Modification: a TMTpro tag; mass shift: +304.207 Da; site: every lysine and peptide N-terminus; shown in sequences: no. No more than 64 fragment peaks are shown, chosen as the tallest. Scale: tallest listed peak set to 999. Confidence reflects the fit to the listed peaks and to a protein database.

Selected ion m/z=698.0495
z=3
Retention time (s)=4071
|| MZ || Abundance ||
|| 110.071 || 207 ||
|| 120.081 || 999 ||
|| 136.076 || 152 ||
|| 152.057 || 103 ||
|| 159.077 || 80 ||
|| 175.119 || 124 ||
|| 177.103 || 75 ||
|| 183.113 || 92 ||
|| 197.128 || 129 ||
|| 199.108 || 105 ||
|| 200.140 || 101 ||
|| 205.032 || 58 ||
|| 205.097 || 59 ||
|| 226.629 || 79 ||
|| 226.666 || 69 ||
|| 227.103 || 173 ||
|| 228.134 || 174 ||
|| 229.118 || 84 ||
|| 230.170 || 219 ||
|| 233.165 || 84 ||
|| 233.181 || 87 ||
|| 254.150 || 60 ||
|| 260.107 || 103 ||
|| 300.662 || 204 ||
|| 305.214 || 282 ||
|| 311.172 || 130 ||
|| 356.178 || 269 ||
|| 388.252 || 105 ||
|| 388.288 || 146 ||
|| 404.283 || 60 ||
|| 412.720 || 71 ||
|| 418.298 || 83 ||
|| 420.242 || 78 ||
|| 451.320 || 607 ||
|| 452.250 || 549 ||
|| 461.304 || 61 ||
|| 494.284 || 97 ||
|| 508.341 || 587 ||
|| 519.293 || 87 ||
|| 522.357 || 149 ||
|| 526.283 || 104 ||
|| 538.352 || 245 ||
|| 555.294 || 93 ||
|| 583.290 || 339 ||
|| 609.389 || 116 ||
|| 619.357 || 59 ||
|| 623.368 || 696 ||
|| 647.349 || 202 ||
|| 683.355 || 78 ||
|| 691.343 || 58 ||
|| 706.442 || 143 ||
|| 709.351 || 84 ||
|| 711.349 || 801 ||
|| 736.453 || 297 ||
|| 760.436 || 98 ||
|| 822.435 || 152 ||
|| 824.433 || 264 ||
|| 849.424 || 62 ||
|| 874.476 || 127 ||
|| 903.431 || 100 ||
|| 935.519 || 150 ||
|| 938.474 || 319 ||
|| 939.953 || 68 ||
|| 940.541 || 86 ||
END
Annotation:
immonium F	120.081
b3	711.349
y3	623.368
y1	451.320
y2	508.341
b1	452.250
b2	583.290
b5	938.474
y4	736.453
intact tag	305.214
b4	824.433
b3-CH4SO	647.349
internal IN	228.134
b5-CH4SO	874.476
internal MQ	260.107
internal IN-CO	200.140
b4-CH4SO	760.436
a2	555.294
b2-CH4SO	519.293
y6	940.541
internal LN[+0.9840]	229.118
internal TG	159.077
a3	683.355
internal GF-CO	177.103
internal GF	205.097
Proposed sequence: M[+15.9949]MQINLTGFLN[+0.9840]GK (0.98)
Modifications: oxidation on M1 and deamidation on N11; Calculated mass: 2091.1354 Da; Error: -4.2 ppm; Cleavages seen: 10 of 12; Protein match: Serine/arginine repetitive matrix protein 1 (SRRM1, Q8IYB3)

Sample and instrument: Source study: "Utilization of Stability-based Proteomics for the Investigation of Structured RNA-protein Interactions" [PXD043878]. The biological material was derived from Homo sapiens. Sample details: strain: LNCaP; material: nuclear lysate. Peptides were produced with trypsin as the protease. Which instrument and fragmentation? Orbitrap Exploris 480 and HCD.